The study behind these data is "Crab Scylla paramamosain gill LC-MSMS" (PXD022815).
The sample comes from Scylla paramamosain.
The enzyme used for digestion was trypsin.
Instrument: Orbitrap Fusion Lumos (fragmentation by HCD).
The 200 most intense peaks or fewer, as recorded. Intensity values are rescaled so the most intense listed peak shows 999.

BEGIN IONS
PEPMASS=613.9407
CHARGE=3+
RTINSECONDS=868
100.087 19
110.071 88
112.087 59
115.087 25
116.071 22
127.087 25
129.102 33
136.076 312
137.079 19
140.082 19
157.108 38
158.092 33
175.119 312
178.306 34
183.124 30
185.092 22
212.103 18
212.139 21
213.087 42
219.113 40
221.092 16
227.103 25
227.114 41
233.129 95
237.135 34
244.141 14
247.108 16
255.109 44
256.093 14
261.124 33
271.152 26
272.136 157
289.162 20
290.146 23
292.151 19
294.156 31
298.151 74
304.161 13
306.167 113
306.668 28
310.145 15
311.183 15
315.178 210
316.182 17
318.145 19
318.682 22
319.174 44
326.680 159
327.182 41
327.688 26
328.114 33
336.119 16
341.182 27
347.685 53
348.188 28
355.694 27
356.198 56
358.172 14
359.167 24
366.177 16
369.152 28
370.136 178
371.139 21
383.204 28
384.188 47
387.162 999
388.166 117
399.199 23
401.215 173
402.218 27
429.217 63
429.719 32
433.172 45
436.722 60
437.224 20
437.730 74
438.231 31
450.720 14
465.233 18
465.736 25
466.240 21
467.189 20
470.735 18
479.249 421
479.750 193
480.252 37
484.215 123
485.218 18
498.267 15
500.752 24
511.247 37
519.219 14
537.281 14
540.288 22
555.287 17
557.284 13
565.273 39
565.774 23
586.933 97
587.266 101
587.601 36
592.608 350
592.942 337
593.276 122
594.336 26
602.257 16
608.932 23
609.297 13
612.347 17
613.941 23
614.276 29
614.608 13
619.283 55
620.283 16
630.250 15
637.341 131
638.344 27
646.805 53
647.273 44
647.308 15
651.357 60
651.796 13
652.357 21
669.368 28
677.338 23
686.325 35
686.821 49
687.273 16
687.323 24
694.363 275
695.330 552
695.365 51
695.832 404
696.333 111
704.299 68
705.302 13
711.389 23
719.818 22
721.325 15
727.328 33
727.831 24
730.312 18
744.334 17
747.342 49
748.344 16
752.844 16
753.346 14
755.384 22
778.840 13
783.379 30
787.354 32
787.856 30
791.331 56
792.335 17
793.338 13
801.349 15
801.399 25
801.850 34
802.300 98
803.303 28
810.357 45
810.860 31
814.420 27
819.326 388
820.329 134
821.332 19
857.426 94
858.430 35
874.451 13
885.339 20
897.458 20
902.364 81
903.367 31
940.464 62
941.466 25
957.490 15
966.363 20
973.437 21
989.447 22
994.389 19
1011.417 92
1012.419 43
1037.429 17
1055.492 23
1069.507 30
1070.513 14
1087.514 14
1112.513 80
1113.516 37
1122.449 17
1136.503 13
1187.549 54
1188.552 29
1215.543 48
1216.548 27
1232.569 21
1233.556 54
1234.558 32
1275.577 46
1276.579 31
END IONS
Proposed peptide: RDDPYGDM(ox)YGPRPER
How sure: secure
Close rivals: none in contention
Chemical formula: C77H114N24O27S | Explained intensity: 69% | Precursor neutral mass: 1838.800 Da | Residues whose order the peaks leave open: R1-D2, P11-R12
What each peak is: R-17 immonium = 112.087, Y immonium = 136.076, Y immonium M+1 = 137.079, y1-18 = 157.108, y1-17 = 158.092, y1 = 175.119, DP-28 internal = 185.092, DP internal = 213.087, YG internal = 221.092, PE internal = 227.103, PY-28 internal = 233.129, a2 = 244.141, b2-17 = 255.109, PY internal = 261.124, b2 = 272.136, y2 = 304.161, GPR internal = 311.183, PYG internal = 318.145, y5-18^2 = 318.682, y5-17^2 = 319.174, y5^2 = 327.688, DDP internal = 328.114, YGD internal = 336.119, y6-17^2 = 347.685, y6-17^2 M+1 = 348.188, y6^2 = 356.198, a3 = 359.167, b3-18 = 369.152, b3-17 = 370.136, b3-17 M+1 = 371.139, y3-18 = 383.204, y3-17 = 384.188, b3 = 387.162, b3 M+1 = 388.166, y3 = 401.215, y3 M+1 = 402.218, y7-17^2 = 429.217, y7-17^2 M+1 = 429.719, DPYG internal = 433.172, y7^2 = 437.730, y7^2 M+1 = 438.231, b4-17 = 467.189, y8-64^2 = 479.249, y8-64^2 M+1 = 479.750, y8-64^2 M+2 = 480.252, b4 = 484.215, b4 M+1 = 485.218, y8^2 = 511.247, y4-17 = 540.288, precursor-64^3 = 592.608, precursor-64^3 M+1 = 592.942, precursor-64^3 M+2 = 593.276, precursor^3 = 613.941, precursor^3 M+1 = 614.276, precursor^3 M+2 = 614.608, a5 = 619.283, a5 M+1 = 620.283, b5-17 = 630.250, y5-17 = 637.341, y5-17 M+1 = 638.344, b5 = 647.273, b6-17 = 687.273, y6-17 = 694.363, y12-64^2 = 695.330, y6-17 M+1 = 695.365, y12-64^2 M+1 = 695.832, y12-64^2 M+2 = 696.333, b6 = 704.299, b6 M+1 = 705.302, y6 = 711.389, y12^2 = 727.328, y12^2 M+1 = 727.831, a7 = 791.331, a7 M+1 = 792.335, a7 M+2 = 793.338, b7-17 = 802.300, b7-17 M+1 = 803.303, b7 = 819.326, b7 M+1 = 820.329, b7 M+2 = 821.332, y7-17 = 857.426, y7-17 M+1 = 858.430, y7 = 874.451, b8-64 = 902.364, b8-64 M+1 = 903.367, y8-64 = 957.490, b8 = 966.363, b10-64 = 1122.449